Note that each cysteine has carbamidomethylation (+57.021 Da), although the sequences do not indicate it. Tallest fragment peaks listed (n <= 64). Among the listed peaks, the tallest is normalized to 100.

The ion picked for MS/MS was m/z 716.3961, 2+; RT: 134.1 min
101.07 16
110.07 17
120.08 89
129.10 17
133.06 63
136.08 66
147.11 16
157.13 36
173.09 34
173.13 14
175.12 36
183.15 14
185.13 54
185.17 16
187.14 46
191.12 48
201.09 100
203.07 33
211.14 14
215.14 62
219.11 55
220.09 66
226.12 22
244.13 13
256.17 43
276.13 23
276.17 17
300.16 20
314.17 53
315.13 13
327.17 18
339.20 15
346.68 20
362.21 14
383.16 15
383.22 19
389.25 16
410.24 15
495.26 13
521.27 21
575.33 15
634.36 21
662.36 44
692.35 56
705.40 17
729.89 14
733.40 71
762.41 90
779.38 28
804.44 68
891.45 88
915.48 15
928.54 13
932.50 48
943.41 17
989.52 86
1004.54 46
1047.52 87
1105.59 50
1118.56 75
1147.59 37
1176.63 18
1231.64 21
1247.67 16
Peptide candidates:
  ALAATLEGALSSTAR: 99%
Calculated monoisotopic mass: 1430.7729 Da | Precursor error: +3.3 ppm | Intensity explained: 26% | Bonds covered: 10 of 14 | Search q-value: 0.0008 | Observed mass: 1430.778 Da | Termini: one end was not made by the enzyme | Order not shown by the fragments: A1-L2, S11-A14
Annotated peaks:
101.07 16 n/a
110.07 17 n/a
120.08 89 n/a
129.10 17 n/a
133.06 63 n/a
136.08 66 n/a
147.11 16 n/a
157.13 36 a2+
173.09 34 n/a
173.13 14 n/a
175.12 36 y1+
183.15 14 n/a
185.13 54 b2+
185.17 16 n/a
187.14 46 n/a
191.12 48 n/a
201.09 100 n/a
203.07 33 n/a
211.14 14 n/a
215.14 62 n/a
219.11 55 n/a
220.09 66 n/a
226.12 22 internal-AAT-H2O
244.13 13 internal-AAT
256.17 43 b3+
276.13 23 n/a
276.17 17 n/a
300.16 20 internal-LEG
314.17 53 n/a
315.13 13 n/a
327.17 18 n/a
339.20 15 n/a
346.68 20 n/a
362.21 14 n/a
383.16 15 n/a
383.22 19 n/a
389.25 16 n/a
410.24 15 b5-H2O+
495.26 13 n/a
521.27 21 y5+
575.33 15 n/a
634.36 21 y6+
662.36 44 n/a
692.35 56 n/a
705.40 17 y7+
729.89 14 n/a
733.40 71 n/a
762.41 90 y8+
779.38 28 n/a
804.44 68 n/a
891.45 88 y9+
915.48 15 n/a
928.54 13 n/a
932.50 48 n/a
943.41 17 n/a
989.52 86 n/a
1004.54 46 y10+
1047.52 87 n/a
1105.59 50 y11+
1118.56 75 n/a
1147.59 37 n/a
1176.63 18 y12+
1231.64 21 n/a
1247.67 16 y13+

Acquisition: Experimental condition: organism: Gallus gallus; fraction: high-pH fraction 7. Proteolytic enzyme: trypsin. The mass spectrometer used was Q Exactive, with HCD as the fragmentation method.